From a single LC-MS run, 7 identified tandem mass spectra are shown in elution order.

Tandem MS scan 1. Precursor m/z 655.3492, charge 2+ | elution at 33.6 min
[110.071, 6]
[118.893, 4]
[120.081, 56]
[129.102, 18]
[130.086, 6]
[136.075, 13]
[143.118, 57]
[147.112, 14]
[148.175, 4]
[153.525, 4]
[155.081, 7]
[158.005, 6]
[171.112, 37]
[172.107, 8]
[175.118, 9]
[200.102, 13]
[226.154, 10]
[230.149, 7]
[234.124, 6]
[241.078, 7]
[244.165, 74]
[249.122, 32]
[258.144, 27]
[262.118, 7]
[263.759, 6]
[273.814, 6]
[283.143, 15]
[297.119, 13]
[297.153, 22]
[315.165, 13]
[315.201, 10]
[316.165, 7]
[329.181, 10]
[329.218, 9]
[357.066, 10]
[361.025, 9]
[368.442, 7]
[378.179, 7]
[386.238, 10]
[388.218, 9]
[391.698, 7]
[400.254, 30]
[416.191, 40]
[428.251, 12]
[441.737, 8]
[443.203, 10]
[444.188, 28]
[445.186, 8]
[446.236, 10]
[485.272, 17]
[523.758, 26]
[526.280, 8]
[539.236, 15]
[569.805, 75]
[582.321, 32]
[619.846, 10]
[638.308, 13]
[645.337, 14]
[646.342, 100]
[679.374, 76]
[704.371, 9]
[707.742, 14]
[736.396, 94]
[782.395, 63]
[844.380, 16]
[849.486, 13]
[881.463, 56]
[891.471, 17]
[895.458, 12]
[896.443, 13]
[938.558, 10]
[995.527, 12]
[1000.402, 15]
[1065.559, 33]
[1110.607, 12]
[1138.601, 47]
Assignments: y1 at 147.11, y2 at 244.17, y3 at 315.20, y4 at 386.24, y6 at 645.34, y7 at 782.40, y7++ at 391.70, y8 at 881.46, y11 at 1138.60, y11++ at 569.81, b2 at 171.11, b3 at 258.14, b4 at 315.17, b5 at 428.25, y1-H2O at 129.10, y1-NH3 at 130.09, y2-H2O at 226.15, b4-H2O at 297.15, a2 at 143.12, a3 at 230.15, a5 at 400.25, precursor-NH3++ at 646.34, int(QA-CO) at 172.11, int(QA) at 200.10, imm H at 110.07
Candidate sequences:
1) AVSGIVHMQAAPK isolated at M+1, probability 0.90
Monoisotopic mass: 1307.7020 Da
Organism: Homo sapiens

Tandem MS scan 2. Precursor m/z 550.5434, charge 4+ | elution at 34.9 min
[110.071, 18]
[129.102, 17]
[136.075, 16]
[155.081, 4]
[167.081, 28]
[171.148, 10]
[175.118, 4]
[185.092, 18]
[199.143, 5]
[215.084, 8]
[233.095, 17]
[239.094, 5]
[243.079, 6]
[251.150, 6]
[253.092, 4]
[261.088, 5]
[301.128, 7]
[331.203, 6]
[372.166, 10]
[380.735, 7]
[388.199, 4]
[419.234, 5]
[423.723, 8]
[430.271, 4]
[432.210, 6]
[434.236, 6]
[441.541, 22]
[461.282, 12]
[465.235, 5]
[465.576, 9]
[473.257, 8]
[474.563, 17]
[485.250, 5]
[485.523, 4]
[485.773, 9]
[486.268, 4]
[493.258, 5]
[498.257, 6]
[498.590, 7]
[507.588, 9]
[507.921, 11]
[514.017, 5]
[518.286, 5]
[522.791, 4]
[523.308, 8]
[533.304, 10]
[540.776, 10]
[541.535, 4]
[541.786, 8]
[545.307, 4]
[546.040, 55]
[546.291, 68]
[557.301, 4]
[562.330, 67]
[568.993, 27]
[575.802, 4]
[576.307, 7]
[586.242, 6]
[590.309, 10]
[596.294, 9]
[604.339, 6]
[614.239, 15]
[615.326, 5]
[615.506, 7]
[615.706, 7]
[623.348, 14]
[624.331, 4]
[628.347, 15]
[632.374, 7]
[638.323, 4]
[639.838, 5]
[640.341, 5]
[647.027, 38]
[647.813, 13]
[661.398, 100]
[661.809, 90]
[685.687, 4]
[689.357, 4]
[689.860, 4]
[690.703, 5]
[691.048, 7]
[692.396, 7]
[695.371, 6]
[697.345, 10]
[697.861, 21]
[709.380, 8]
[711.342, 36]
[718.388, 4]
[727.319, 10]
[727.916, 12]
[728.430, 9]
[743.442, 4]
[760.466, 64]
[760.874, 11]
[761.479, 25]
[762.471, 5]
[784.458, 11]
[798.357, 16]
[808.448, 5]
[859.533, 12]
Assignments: y4 at 461.28, y5 at 562.33, y6 at 661.40, y6++ at 331.20, y7 at 760.47, y7++ at 380.74, y8 at 859.53, y8++ at 430.27, y12++ at 628.35, y12+++ at 419.23, y13++ at 692.40, y14++ at 727.92, y15++ at 784.46, y15+++ at 523.31, y16+++ at 568.99, y17+++ at 623.35, y18+++ at 647.03, y18++++ at 485.52, y19+++ at 690.70, b2 at 261.09, y1-H2O at 129.10, y5-NH3 at 545.31, y7-NH3 at 743.44, b2-H2O at 243.08, b5-H2O at 614.24, b6-H2O at 727.32, b7-H2O at 798.36, b12-H2O++ at 661.81, b13-H2O++ at 711.34, b14-H2O++ at 760.87, a2 at 233.10, precursor-H2O++++ at 546.04, precursor-NH3++++ at 546.29, int(VV-CO) at 171.15, int(VV) at 199.14, int(HL) at 251.15, int(YH) at 301.13, int(AYH) at 372.17, int(AKMG) at 388.20, int(AYHL) at 485.25, imm H at 110.07, imm Y at 136.08, y18++++ 13C at 485.77
Candidate sequences:
1) EMAYHLAKMGAHVVVTARSK, probability 0.99
Monoisotopic mass: 2198.1452 Da
Organism: Homo sapiens

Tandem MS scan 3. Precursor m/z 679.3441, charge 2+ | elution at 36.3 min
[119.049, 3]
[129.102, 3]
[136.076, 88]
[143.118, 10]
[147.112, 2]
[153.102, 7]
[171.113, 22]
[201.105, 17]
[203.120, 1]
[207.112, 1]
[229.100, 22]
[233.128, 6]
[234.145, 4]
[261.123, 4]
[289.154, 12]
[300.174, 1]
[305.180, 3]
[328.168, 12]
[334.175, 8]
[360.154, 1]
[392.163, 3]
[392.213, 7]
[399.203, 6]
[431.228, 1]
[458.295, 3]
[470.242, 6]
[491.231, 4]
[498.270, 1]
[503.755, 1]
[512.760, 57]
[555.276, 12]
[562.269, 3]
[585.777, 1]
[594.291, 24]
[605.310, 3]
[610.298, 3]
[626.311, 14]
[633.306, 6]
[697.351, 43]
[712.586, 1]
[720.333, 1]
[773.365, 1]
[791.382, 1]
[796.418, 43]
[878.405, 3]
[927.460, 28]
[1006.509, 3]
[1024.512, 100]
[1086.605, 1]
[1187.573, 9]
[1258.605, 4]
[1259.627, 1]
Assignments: y1 at 147.11, y2 at 234.15, y3 at 305.18, y4 at 392.21, y5 at 555.28, y6 at 626.31, y7 at 697.35, y8 at 796.42, y9 at 927.46, y10 at 1024.51, y10++ at 512.76, y11 at 1187.57, y11++ at 594.29, y12 at 1258.61, b2 at 171.11, b3 at 334.18, b4 at 431.23, b5 at 562.27, y1-H2O at 129.10, y10-H2O at 1006.51, y10-H2O++ at 503.76, y11-NH3++ at 585.78, b2-H2O at 153.10, a2 at 143.12, int(PM-CO) at 201.11, int(PM) at 229.10, int(YP-CO) at 233.13, int(YP) at 261.12, int(PMV) at 328.17, int(YPM) at 392.16, int(PMVA) at 399.20, int(PMVAA) at 470.24, int(YPMV) at 491.23, int(PMVAAY) at 633.31, imm Y at 136.08
Candidate sequences:
1) VAYPMVAAYSASK, probability 0.99
Monoisotopic mass: 1356.6748 Da
Organism: Homo sapiens

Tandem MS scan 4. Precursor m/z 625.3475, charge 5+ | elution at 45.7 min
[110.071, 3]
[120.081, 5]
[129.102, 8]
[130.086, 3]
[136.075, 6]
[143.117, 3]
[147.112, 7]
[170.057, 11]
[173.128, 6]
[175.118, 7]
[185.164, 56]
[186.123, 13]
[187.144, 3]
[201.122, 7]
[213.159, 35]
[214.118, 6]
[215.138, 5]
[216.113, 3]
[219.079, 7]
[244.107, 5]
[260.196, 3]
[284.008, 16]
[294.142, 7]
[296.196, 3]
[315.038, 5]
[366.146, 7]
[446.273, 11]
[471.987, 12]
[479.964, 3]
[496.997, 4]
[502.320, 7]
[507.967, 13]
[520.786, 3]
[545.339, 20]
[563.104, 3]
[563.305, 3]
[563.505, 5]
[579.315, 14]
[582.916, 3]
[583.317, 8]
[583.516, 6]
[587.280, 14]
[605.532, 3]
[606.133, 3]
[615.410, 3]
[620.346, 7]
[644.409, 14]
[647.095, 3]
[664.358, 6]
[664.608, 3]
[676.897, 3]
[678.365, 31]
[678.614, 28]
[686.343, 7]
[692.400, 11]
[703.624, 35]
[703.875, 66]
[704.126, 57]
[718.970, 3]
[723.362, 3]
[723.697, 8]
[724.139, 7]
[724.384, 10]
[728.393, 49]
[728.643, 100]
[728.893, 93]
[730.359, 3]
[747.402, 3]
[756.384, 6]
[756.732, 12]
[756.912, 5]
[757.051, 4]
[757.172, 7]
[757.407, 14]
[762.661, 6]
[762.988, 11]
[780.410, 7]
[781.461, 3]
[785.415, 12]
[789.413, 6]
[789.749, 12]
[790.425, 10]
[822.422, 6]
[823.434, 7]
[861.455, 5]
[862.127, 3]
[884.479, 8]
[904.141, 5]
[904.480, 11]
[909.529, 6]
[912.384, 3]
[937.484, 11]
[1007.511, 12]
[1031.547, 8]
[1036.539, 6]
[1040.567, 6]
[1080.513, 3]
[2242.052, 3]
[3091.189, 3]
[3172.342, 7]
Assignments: y1 at 175.12, y4 at 446.27, y5 at 545.34, y6 at 644.41, y7 at 781.46, y9 at 909.53, y10 at 1040.57, y10++ at 520.79, y12++ at 620.35, y13++ at 676.90, y22+++ at 789.75, y24+++ at 861.46, y26+++ at 904.14, y27^5 at 563.10, y28^5 at 582.92, y29^5 at 605.53, b2 at 213.16, a2 at 185.16, imm H at 110.07, imm Y at 136.08, y27^5 13C at 563.31, y27^5 13C2 at 563.51, y26+++ 13C at 904.48
Candidate sequences:
1) VIVTGASKGIGREMAYHLAKMGAHVVVTAR, probability 0.90
Monoisotopic mass: 3121.7005 Da
Organism: Homo sapiens

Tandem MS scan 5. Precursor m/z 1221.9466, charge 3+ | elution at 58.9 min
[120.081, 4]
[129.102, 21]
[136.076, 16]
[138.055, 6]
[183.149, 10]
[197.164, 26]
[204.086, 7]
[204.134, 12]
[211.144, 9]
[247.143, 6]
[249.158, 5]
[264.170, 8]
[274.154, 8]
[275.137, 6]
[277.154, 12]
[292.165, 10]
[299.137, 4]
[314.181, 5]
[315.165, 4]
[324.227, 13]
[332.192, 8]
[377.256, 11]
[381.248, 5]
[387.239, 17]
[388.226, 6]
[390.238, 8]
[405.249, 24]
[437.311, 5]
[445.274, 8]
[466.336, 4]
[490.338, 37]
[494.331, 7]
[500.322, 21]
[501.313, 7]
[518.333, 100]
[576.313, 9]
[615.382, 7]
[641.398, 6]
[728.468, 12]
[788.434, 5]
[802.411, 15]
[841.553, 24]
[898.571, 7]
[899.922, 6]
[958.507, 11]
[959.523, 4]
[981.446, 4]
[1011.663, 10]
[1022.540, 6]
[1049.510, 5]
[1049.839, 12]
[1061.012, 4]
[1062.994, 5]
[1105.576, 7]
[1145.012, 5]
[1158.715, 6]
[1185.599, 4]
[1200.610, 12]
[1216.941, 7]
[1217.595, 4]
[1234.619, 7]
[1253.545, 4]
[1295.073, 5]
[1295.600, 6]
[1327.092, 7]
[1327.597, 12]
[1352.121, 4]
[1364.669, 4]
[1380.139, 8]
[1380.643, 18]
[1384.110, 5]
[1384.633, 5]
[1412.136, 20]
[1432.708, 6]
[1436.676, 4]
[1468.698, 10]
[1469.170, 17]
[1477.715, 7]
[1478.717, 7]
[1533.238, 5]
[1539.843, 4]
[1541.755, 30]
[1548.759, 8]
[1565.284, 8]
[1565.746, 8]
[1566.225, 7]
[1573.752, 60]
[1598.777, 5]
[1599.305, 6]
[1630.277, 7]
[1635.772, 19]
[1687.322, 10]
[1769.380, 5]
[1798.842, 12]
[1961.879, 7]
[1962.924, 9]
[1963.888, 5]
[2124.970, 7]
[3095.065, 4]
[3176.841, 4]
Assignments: y2 at 204.13, y3 at 332.19, y4 at 445.27, y5 at 576.31, y7 at 802.41, y8 at 958.51, y9 at 1105.58, y10 at 1234.62, y12 at 1477.72, y13 at 1548.76, y14 at 1635.77, y15 at 1798.84, y15++ at 899.92, y16 at 1961.88, y16++ at 981.45, y17 at 2124.97, y17++ at 1062.99, y20++ at 1253.55, y21++ at 1327.09, y23++ at 1412.14, y24++ at 1468.70, y26++ at 1573.75, y27++ at 1630.28, b2 at 292.17, b3 at 405.25, b4 at 518.33, b5 at 615.38, b6 at 728.47, b7 at 841.55, b8 at 898.57, b9 at 1011.66, b10 at 1158.72, b13 at 1539.84, y1-H2O at 129.10, y3-H2O at 314.18, y3-NH3 at 315.17, y10-NH3 at 1217.60, y23-CH4SO++ at 1380.14, y24-CH4SO++ at 1436.68, y26-CH4SO++ at 1541.76, b2-H2O at 274.15, b2-NH3 at 275.14, b3-H2O at 387.24, b3-NH3 at 388.23, b4-H2O at 500.32, b4-NH3 at 501.31, a2 at 264.17, a3 at 377.26, a4 at 490.34, precursor-CH4SO+++ at 1200.61, int(LP-CO) at 183.15, int(LP) at 211.14, int(YL-CO) at 249.16, int(YL) at 277.15, int(LLP) at 324.23, int(PILG) at 381.25, int(YLL) at 390.24, int(LLPI) at 437.31, int(PILGL) at 494.33, int(PILGLF) at 641.40, imm F at 120.08, imm Y at 136.08, y21++ 13C at 1327.60, y23-CH4SO++ 13C at 1380.64, y12 13C at 1478.72
Candidate sequences:
1) KYLLPILGLFM[Oxidation]AYYYYSANEEFRPEMLQGK, probability 0.99
Monoisotopic mass: 3662.8193 Da
Organism: Homo sapiens

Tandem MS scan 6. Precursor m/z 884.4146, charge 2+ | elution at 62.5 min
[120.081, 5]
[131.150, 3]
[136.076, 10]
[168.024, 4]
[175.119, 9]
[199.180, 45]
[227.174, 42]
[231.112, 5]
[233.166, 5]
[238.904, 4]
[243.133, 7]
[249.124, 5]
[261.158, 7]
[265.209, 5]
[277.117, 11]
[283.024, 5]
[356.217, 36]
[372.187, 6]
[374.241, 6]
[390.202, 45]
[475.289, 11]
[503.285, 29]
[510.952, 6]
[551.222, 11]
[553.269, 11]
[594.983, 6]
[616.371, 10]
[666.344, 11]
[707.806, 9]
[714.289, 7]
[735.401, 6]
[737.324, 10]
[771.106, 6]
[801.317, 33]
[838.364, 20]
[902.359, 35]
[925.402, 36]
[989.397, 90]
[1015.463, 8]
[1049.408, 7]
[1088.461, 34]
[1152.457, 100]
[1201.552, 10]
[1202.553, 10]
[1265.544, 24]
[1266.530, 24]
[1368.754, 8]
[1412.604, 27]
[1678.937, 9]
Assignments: y1 at 175.12, y4 at 551.22, y5 at 714.29, y6 at 801.32, y7 at 902.36, y8 at 989.40, y9 at 1152.46, y10 at 1265.54, y11 at 1412.60, b2 at 227.17, b3 at 356.22, b4 at 503.29, b5 at 616.37, y6-CH4SO at 737.32, y7-CH4SO at 838.36, y8-CH4SO at 925.40, y9-CH4SO at 1088.46, y10-CH4SO at 1201.55, a2 at 199.18, a4 at 475.29, int(FL-CO) at 233.17, int(LE) at 243.13, int(EF-CO) at 249.12, int(FL) at 261.16, int(EF) at 277.12, int(LEF) at 390.20, imm F at 120.08, imm Y at 136.08, y10-CH4SO 13C at 1202.55
Candidate sequences:
1) ILEFLYSTSYNM[Oxidation]DR, probability 0.99
Monoisotopic mass: 1766.8185 Da
Organism: Homo sapiens

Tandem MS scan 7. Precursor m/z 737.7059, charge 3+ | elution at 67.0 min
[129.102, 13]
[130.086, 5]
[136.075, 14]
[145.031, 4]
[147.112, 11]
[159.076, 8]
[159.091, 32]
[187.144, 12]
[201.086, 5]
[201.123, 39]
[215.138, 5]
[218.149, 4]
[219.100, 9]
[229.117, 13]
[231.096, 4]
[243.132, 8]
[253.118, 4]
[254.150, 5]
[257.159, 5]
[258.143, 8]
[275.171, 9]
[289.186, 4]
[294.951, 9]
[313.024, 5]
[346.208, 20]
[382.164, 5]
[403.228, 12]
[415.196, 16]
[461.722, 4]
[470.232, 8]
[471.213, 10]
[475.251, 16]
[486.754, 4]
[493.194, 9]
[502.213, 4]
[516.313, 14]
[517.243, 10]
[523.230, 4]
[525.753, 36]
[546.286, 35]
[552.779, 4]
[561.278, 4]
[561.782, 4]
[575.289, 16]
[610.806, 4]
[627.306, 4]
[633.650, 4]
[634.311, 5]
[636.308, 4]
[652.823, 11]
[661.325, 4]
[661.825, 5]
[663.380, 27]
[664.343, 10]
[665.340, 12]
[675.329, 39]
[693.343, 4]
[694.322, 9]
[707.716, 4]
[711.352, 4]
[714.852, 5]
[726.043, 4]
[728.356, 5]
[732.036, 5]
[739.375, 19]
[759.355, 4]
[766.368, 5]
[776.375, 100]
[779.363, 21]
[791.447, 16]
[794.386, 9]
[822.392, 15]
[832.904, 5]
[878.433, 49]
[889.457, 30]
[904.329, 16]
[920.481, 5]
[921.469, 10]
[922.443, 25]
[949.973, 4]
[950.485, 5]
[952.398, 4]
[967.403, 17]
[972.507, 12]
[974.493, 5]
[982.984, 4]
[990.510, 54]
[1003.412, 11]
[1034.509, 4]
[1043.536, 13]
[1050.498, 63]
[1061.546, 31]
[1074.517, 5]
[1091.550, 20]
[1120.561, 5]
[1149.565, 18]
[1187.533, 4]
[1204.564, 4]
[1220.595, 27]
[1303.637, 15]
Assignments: y1 at 147.11, y2 at 275.17, y3 at 346.21, y4 at 475.25, y5 at 546.29, y6 at 675.33, y7 at 776.38, y8 at 889.46, y9 at 990.51, y10 at 1061.55, b2 at 229.12, b3 at 415.20, b5 at 665.34, b6 at 794.39, b7 at 922.44, b7++ at 461.72, b8 at 1050.50, b8++ at 525.75, b9 at 1149.57, b9++ at 575.29, b10 at 1220.60, b10++ at 610.81, b11++ at 661.33, y1-H2O at 129.10, y1-NH3 at 130.09, y2-H2O at 257.16, y2-NH3 at 258.14, y7-NH3 at 759.36, y9-H2O at 972.51, y9-H2O++ at 486.75, y10-H2O at 1043.54, y17-NH3++ at 982.98, b8-NH3++ at 517.24, b11-H2O at 1303.64, a2 at 201.12, int(TL-CO) at 187.14, int(EA) at 201.09, int(TL) at 215.14, int(TE) at 231.10, imm W at 159.09, b11++ 13C at 661.83
Candidate sequences:
1) DLWIHEQQVATLTEAEAQK isolated at M+1, probability 0.90
Monoisotopic mass: 2209.1015 Da
Organism: Homo sapiens

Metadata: Sample: Homo sapiens. Digest: trypsin. Ion dissociation was performed by HCD.